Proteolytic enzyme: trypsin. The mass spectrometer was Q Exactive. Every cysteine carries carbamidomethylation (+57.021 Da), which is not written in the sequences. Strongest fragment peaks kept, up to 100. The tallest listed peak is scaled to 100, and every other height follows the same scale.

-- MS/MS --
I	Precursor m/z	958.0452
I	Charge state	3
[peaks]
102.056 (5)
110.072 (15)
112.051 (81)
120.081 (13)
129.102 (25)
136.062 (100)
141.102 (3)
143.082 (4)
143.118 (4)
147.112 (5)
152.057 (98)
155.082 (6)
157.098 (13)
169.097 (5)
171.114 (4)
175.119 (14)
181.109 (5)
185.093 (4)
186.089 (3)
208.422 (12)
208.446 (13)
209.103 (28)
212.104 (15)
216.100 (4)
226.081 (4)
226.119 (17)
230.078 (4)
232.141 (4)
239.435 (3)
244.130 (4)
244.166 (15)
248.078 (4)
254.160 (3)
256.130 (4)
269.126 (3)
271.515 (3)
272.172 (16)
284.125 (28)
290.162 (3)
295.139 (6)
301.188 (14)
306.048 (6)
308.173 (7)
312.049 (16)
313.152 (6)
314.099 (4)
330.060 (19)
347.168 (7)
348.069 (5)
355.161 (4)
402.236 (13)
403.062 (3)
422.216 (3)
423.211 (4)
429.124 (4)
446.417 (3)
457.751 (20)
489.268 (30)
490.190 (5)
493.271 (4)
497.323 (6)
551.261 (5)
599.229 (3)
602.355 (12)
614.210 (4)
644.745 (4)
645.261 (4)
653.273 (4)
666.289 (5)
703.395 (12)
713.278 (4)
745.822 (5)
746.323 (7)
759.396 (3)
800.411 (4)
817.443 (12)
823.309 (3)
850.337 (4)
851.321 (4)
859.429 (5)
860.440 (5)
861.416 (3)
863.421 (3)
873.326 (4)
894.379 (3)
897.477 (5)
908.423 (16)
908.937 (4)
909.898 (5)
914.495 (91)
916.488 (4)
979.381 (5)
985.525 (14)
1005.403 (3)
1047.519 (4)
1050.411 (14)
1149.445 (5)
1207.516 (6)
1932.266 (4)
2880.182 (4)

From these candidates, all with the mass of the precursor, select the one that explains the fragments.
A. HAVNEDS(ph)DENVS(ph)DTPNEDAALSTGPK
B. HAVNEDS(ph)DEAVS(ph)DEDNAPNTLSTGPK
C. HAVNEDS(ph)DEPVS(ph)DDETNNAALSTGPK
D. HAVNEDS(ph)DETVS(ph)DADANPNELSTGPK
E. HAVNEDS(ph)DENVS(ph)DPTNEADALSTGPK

Option B.

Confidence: 99%
Peaks accounted for: 102.056: immonium E | 110.072: immonium H | 129.102: y1-18 | 147.112: y1 | 181.109: a2 | 209.103: b2 | 244.166: y2 | 256.130: internal TGP | 290.162: b3-18 | 295.139: internal PNT-18 | 301.188: y3 | 308.173: b3 | 313.152: internal PNT | 402.236: y4 | 422.216: b4 | 457.751: y9^2 | 489.268: y5 | 490.190: b9-98^2 | 493.271: y10^2 | 551.261: b5 | 602.355: y6 | 666.289: b6 | 703.395: y7 | 800.411: y8-17 | 817.443: y8 | 850.337: b8-98 | 897.477: y9-17 | 914.495: y9 | 979.381: b9-98 | 985.525: y10 | 1050.411: b10-98